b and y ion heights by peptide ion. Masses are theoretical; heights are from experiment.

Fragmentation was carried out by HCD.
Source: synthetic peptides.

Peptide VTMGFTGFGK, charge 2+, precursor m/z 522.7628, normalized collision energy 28
  147.113 <20> "y1"
  201.123 <370> "b2"
  204.134 <50> "y2"
  351.203 <40> "y3"
  389.185 <20> "b4"
  408.224 <70> "y4"
  422.705 <100> "y8^2+"
  473.229 <50> "y9^2+"
  509.272 <130> "y5"
  656.340 <120> "y6"
  713.362 <719> "y7"
  844.402 <999> "y8"
  945.450 <350> "y9"

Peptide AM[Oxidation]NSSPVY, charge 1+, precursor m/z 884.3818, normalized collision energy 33
  219.080 <659> "b2"
  281.150 <150> "y2"
  333.123 <490> "b3"
  378.202 <999> "y3"
  420.155 <190> "b4"
  465.234 <210> "y4"
  507.187 <100> "b5"
  703.308 <60> "b7"

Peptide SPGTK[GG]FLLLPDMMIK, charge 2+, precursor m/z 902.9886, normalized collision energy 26
  147.113 <150> "y1"
  185.092 <170> "b2"
  260.197 <180> "y2"
  522.278 <180> "y4"
  585.299 <260> "b5"
  732.367 <220> "b6"
  734.358 <999> "y6"
  810.946 <460> "y13^2+"
  845.452 <410> "b7"
  847.442 <739> "y7"
  859.473 <220> "y14^2+"
  958.536 <350> "b8"
  960.526 <619> "y8"
  1071.620 <559> "b9"
  1073.610 <390> "y9"
  1220.678 <529> "y10"
  1462.816 <160> "y11"

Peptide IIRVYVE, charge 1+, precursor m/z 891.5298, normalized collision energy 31
  227.175 <250> "b2"
  383.277 <539> "b3"
  482.345 <276> "b4"
  645.408 <631> "b5"
  744.477 <999> "b6"